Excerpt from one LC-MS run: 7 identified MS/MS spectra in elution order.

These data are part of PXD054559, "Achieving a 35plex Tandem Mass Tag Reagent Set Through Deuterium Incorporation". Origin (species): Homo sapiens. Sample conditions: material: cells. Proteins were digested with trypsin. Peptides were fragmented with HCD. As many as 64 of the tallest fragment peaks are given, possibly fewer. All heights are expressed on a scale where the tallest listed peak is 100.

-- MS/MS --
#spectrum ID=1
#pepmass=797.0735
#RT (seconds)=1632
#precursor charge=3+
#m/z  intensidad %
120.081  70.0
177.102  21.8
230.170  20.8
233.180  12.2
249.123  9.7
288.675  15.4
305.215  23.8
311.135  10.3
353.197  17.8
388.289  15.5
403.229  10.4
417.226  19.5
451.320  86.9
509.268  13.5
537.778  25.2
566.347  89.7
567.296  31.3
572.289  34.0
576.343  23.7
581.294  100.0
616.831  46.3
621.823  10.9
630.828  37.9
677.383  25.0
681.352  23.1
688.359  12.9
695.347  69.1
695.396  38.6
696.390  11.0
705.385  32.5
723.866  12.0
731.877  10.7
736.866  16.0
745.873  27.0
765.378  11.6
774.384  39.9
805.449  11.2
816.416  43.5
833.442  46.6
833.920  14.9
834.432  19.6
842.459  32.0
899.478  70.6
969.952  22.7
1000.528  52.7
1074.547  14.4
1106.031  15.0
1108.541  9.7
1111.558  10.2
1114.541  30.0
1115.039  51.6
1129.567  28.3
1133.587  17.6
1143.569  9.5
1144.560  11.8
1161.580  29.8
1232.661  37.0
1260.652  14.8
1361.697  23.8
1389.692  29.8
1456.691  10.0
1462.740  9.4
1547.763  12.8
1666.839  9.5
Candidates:
* [TMTpro]-RDEQPSGSVETGFEDK[TMTpro] (99%)
Interpreted peaks: y1 at 451.320, y2 at 566.347, y3 at 695.396, y4 at 842.459, y5 at 899.478, y6 at 1000.528, y7 at 1129.567, b2 at 576.343, b2^2 at 288.675, b3 at 705.385, b3^2 at 353.197, b4 at 833.442, b4^2 at 417.226, b6^2 at 509.268, b7 at 1074.547, b7^2 at 537.778, b8 at 1161.580, b8^2 at 581.294, b9 at 1260.652, b9^2 at 630.828, b10 at 1389.692, b10^2 at 695.347, b11^2 at 745.873, b12 at 1547.763, b12^2 at 774.384, b15^2 at 969.952, y7-18 at 1111.558, y13-18^2 at 833.920, b3-17 at 688.359, b4-17 at 816.416, b8-18 at 1143.569, b8-17 at 1144.560, b8-18^2 at 572.289, b9-18^2 at 621.823, b11-18^2 at 736.866, b12-18^2 at 765.378, a3 at 677.383, a4 at 805.449, a8 at 1133.587, a9 at 1232.661, a10 at 1361.697, imm F at 120.081, whole tag at 305.215

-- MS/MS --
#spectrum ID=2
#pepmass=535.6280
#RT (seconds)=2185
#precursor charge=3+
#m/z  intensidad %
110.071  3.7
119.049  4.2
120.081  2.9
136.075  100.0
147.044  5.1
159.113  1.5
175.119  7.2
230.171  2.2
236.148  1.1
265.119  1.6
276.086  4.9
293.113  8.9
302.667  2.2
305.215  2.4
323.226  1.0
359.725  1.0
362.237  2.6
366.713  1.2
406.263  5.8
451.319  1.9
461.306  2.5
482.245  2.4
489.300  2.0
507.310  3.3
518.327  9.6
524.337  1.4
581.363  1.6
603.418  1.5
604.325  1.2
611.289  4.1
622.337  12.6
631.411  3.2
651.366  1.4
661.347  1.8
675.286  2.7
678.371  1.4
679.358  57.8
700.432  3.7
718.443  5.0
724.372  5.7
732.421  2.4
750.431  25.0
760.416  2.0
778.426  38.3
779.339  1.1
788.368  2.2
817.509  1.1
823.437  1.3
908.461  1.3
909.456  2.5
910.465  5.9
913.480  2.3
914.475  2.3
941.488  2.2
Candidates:
* [TMTpro]-GVGISVLEM[Oxidation]SHR (90%)
Interpreted peaks: y1 at 175.119, y5 at 675.286, y6 at 788.368, y11^2 at 622.337, b1 at 362.237, b2 at 461.306, b3 at 518.327, b4 at 631.411, b5 at 718.443, b6 at 817.509, y4-64 at 482.245, y5-64 at 611.289, y6-64 at 724.372, b5-18 at 700.432, a4 at 603.418, imm H at 110.071, whole tag at 305.215

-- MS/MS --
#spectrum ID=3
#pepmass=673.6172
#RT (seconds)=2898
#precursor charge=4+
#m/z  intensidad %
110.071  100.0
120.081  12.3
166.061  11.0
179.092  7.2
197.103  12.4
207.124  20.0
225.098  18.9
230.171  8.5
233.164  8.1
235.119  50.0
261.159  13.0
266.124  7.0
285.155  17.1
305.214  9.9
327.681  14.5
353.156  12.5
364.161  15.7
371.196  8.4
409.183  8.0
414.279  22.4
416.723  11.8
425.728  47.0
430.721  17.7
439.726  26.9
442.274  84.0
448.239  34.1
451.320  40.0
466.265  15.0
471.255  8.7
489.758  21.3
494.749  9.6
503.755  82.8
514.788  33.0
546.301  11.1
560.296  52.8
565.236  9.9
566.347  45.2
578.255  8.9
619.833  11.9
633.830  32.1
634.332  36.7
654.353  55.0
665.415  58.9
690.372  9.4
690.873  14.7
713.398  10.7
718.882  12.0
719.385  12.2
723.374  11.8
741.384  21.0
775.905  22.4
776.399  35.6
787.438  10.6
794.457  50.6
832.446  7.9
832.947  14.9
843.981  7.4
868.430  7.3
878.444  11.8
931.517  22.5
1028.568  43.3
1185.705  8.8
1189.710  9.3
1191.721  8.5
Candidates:
* [TMTpro]-HPDSHQLFIGNLPHEVDK[TMTpro] (99%)
Interpreted peaks: y1 at 451.320, y2 at 566.347, y3 at 665.415, y4 at 794.457, y5 at 931.517, y5^2 at 466.265, y6 at 1028.568, y6^2 at 514.788, y10^2 at 713.398, b1 at 442.274, b3 at 654.353, b3^2 at 327.681, b4 at 741.384, b4^2 at 371.196, b5 at 878.444, b5^2 at 439.726, b6^2 at 503.755, b7^2 at 560.296, b8^2 at 633.830, b9^2 at 690.372, b10^2 at 718.882, b11^2 at 775.905, b12^2 at 832.446, y8-17^2 at 619.833, b2-18^2 at 261.159, b4-18 at 723.374, b5-18^2 at 430.721, b6-18^2 at 494.749, a1 at 414.279, int SH-28 at 197.103, int PH-28 at 207.124, int SH at 225.098, int PH at 235.119, int HQ at 266.124, int IGN at 285.155, int SHQ at 353.156, int PHE at 364.161, int PDSHQ at 565.236, int PHEVD at 578.255, imm H at 110.071, imm F at 120.081, whole tag at 305.214, b8^2 13C at 634.332, b9^2 13C at 690.873, b10^2 13C at 719.385, b12^2 13C at 832.947

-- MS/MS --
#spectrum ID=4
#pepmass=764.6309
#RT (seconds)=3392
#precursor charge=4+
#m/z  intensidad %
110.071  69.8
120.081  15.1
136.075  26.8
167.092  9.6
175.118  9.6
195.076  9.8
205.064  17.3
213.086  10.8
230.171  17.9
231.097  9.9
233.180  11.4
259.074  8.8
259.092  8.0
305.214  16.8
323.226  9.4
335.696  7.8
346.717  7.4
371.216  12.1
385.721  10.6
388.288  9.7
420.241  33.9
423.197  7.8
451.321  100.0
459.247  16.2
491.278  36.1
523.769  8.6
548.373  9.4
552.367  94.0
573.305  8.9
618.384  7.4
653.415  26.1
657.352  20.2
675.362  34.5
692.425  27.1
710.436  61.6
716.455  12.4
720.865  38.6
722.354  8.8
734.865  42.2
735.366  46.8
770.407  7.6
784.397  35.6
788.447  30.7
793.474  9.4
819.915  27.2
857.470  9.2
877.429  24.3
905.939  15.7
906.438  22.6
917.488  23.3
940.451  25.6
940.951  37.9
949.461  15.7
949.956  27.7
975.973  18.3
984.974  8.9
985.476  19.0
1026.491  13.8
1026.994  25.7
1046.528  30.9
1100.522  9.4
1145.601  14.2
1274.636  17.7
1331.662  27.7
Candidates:
* [TMTpro]-DAPSLEEVEGHVADGSATEM[Oxidation]GTTK[TMTpro] (99%)
Interpreted peaks: y1 at 451.321, y2 at 552.367, y3 at 653.415, y4 at 710.436, y5 at 857.470, b1 at 420.241, b2 at 491.278, b4 at 675.362, b5 at 788.447, b6 at 917.488, b7 at 1046.528, b8 at 1145.601, b9 at 1274.636, b10 at 1331.662, b11^2 at 734.865, b12^2 at 784.397, b13^2 at 819.915, b14^2 at 877.429, b15^2 at 905.939, b16^2 at 949.461, b17^2 at 984.974, y4-18 at 692.425, y4-18^2 at 346.717, y5-64 at 793.474, b4-18 at 657.352, b16-18^2 at 940.451, b17-18^2 at 975.973, b18-18^2 at 1026.491, int M[Oxidation]G at 205.064, int TE-18 at 213.086, int TE at 231.097, int EE at 259.092, int VEGH at 423.197, imm H at 110.071, whole tag at 305.214, b11^2 13C at 735.366, b15^2 13C at 906.438, b16-18^2 13C at 940.951, b16^2 13C at 949.956, b17^2 13C at 985.476, b18-18^2 13C at 1026.994

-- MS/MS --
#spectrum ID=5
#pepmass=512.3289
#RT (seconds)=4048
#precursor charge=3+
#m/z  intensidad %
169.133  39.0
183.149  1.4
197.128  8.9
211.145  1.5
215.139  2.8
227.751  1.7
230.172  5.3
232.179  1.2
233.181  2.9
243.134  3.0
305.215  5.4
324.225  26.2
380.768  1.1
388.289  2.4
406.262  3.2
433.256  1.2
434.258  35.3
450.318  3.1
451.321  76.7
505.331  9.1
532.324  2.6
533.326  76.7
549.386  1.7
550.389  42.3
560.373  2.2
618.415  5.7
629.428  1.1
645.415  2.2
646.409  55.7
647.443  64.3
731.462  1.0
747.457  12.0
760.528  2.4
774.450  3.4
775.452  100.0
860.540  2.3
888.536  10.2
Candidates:
* [TMTpro]-EVIELPVK[TMTpro] (99%)
Interpreted peaks: y1 at 451.321, y2 at 550.389, y3 at 647.443, y3^2 at 324.225, y4 at 760.528, y4^2 at 380.768, b1 at 434.258, b2 at 533.326, b3 at 646.409, b4 at 775.452, b5 at 888.536, y3-18 at 629.428, a1 at 406.262, a2 at 505.331, a3 at 618.415, a4 at 747.457, a5 at 860.540, int PV-28 at 169.133, int LP-28 at 183.149, int PV at 197.128, int LP at 211.145, int IE-28 at 215.139, int IE at 243.134, whole tag at 305.215

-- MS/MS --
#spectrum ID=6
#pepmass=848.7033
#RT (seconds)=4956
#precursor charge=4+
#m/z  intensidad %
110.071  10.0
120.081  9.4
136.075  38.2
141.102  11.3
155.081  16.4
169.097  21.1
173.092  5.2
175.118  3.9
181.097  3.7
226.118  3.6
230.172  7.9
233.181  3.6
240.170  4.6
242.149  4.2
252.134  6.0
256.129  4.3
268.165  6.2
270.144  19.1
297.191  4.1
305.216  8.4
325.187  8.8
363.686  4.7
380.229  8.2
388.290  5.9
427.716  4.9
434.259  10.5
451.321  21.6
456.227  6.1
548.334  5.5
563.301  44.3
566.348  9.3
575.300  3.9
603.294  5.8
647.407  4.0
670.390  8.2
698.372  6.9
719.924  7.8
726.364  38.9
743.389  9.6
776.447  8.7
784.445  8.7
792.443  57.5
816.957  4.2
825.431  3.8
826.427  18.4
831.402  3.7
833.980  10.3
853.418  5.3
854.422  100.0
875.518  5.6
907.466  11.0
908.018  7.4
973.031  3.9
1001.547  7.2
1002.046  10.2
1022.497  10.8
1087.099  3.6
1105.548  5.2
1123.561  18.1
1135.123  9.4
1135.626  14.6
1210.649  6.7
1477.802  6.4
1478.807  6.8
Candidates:
* [TMTpro]-EEYQPATPGLGMFVEVK[TMTpro]DPEDK[TMTpro] (99%)
Interpreted peaks: y1 at 451.321, y2 at 566.348, y4 at 792.443, y5 at 907.466, y6^2 at 670.390, y7^2 at 719.924, y8^2 at 784.445, y9^2 at 833.980, y11^2 at 973.031, y12^2 at 1001.547, y15^2 at 1135.123, b1 at 434.259, b2 at 563.301, b3 at 726.364, b4 at 854.422, b7 at 1123.561, y2-18 at 548.334, b7-18 at 1105.548, a3 at 698.372, a4 at 826.427, int PA-28 at 141.102, int PG at 155.081, int PA at 169.097, int AT at 173.092, int QP at 226.118, int PAT-18 at 252.134, int TPG at 256.129, int PGL at 268.165, int PAT at 270.144, int PGLG at 325.187, int PGLGM at 456.227, int PGLGMF at 603.294, int VK[TMTpro]D at 647.407, int EVK[TMTpro]D at 776.447, imm F at 120.081, imm Y at 136.075, whole tag at 305.216, y12^2 13C at 1002.046, y15^2 13C at 1135.626

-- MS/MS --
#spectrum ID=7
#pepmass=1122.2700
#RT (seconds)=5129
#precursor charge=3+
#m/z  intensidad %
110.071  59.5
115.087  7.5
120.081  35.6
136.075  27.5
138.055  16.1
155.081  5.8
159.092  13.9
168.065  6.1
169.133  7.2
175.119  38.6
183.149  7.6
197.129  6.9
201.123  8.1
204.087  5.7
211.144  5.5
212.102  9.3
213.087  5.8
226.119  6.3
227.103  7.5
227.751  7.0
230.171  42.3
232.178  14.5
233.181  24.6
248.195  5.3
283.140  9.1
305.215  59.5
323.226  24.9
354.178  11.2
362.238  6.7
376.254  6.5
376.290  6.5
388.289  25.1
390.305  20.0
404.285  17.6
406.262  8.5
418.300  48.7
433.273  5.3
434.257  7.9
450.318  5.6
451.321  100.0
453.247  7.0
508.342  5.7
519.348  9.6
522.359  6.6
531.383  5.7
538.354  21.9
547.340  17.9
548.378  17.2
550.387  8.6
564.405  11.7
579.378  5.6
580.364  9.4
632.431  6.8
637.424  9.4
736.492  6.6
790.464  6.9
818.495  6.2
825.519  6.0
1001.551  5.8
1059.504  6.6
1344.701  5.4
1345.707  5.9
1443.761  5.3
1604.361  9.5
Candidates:
* [TMTpro]-IEPELDGSAQVTSHDASTNGLINFIK[TMTpro] (90%)
Interpreted peaks: y1 at 451.321, y2 at 564.405, y4 at 825.519, b1 at 418.300, b2 at 547.340, b6 at 1001.551, b10 at 1344.701, b11 at 1443.761, a1 at 390.305, a2 at 519.348, imm H at 110.071, imm F at 120.081, whole tag at 305.215, b10 13C at 1345.707